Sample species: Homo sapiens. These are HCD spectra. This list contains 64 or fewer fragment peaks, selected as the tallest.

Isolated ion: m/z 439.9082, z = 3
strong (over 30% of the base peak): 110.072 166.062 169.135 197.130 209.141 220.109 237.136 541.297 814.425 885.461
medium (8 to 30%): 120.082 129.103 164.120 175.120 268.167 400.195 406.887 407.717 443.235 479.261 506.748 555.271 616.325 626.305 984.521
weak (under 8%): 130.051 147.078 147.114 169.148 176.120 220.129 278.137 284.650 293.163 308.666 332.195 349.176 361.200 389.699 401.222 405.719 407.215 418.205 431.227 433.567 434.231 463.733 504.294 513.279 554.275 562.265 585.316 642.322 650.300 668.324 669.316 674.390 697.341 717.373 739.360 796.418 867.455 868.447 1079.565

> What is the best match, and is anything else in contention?
1. VHPVAPTHFGQK: confident, 99%

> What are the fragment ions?
immonium H (110.072) | immonium F (120.082) | y1-H2O (129.103) | y1 (147.114) | int. PV-CO (169.135) | int. PV (197.130) | a2 (209.141) | b2 (237.136) | int. PVA (268.167) | y5++ (308.666) | y3 (332.195) | y10+++ (361.200) | y11+++ (406.887) | y7++ (407.717) | parent-NH3+++ (434.231) | y8++ (443.235) | y4 (479.261) | b5 (504.294) | y10++ (541.297) | y5 (616.325) | y6 (717.373) | y7-H2O (796.418) | y7 (814.425) | y8-H2O (867.455) | y8 (885.461)